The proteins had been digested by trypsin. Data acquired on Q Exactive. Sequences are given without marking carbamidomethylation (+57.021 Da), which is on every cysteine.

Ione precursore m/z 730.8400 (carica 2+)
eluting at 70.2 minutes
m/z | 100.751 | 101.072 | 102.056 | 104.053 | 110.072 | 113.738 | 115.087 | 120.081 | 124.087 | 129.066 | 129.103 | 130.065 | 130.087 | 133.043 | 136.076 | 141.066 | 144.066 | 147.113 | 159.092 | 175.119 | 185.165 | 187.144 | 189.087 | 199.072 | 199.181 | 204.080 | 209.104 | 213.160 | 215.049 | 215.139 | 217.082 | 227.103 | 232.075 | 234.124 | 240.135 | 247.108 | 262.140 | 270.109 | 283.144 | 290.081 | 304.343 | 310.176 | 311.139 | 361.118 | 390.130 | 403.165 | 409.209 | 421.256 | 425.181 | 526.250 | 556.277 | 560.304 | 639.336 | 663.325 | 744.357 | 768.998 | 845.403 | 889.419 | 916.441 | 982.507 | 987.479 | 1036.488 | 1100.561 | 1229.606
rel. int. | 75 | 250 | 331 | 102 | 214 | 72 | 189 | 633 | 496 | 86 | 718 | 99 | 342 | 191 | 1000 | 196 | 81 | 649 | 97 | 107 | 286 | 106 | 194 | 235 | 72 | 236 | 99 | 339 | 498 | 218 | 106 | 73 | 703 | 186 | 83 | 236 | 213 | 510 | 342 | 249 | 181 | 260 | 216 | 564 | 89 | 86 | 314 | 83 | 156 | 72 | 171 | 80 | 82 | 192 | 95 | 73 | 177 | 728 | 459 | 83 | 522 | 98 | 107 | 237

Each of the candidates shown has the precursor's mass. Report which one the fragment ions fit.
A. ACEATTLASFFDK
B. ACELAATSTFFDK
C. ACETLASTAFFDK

Choice B, ACELAATSTFFDK.

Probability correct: 0.99
Peaks accounted for: 129.103 is y1-H2O | 232.075 is b2 | 147.113 is y1 | 120.081 is imm. F | 361.118 is b3 | 987.479 is y9 | 916.441 is y8 | 130.087 is y1-NH3 | 102.056 is imm. E | 409.209 is y3 | 1229.606 is y11 | 204.080 is a2 | 262.140 is y2 | 133.043 is imm. C(cam) | 845.403 is y7 | 556.277 is y4 | 1100.561 is y10 | 744.357 is y6 | 403.165 is CEL internal